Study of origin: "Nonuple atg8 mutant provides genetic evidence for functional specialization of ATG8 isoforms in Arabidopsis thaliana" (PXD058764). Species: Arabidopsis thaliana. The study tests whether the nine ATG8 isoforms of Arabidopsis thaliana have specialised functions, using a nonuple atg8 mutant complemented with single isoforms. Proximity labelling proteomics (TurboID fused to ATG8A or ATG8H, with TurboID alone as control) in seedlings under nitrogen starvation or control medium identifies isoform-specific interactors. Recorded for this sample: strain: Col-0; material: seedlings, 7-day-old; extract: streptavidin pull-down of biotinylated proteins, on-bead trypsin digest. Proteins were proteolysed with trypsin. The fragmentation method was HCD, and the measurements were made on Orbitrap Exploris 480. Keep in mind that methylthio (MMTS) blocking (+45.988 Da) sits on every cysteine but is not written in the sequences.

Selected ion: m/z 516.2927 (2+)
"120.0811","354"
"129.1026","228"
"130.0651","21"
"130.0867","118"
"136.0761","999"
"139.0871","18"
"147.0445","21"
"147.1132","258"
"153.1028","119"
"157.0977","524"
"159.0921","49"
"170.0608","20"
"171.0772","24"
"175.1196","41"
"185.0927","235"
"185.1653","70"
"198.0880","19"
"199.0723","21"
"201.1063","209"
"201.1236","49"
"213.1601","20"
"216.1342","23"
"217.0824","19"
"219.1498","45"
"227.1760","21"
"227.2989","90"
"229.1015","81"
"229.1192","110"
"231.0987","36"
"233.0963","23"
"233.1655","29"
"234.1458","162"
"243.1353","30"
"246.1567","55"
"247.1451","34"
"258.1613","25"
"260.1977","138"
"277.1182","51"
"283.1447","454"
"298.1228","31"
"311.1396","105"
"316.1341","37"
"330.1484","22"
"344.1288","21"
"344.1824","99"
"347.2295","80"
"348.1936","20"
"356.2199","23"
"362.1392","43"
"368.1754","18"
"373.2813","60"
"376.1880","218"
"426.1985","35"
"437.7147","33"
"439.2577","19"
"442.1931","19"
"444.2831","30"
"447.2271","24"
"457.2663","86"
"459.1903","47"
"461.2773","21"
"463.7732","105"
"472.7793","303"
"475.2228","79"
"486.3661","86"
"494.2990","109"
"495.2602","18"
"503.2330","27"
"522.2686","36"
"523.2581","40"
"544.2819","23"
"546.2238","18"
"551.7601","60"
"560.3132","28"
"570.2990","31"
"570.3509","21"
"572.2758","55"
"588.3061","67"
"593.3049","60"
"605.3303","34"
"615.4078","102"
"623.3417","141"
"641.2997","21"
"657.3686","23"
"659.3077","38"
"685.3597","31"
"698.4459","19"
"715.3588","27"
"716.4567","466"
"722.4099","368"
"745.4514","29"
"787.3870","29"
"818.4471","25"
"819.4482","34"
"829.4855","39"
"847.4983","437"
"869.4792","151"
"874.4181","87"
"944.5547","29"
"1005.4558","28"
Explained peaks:
147.1132	y1 +K
260.1977	y2 +L
373.2813	y3 +L
486.3661	y4 +L
615.4078	y5 +E
716.4567	y6 +T
847.4983	y7 +M
944.5547	y8 +P
472.7793	y8(2+)
185.0927	b2 +SP
316.1341	b3 +M
546.2238	b5 +TE
659.3077	b6 +L
129.1026	y1-H2O
130.0867	y1-NH3
698.4459	y6-H2O
829.4855	y7-H2O
463.7732	y8-H2O(2+)
298.1228	b3-H2O
641.2997	b6-H2O
157.0977	a2
330.1484	int. PMT
344.1288	int. MTE-H2O
344.1824	int. TEL
356.2199	int. ELL
362.1392	int. MTE
457.2663	int. TELL
459.1903	int. PMTE
475.2228	int. MTEL
572.2758	int. PMTEL
685.3597	int. PMTELL
Ranked matches:
#1 SPMTELLLK (prob. 99%)
PTMs: none; Calculated mass: 1030.5733 Da; Precursor mass error: -2.3 ppm; Bonds covered: 8 of 8; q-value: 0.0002; Precursor neutral mass: 1030.571 Da; Order not fixed by the main ion series: none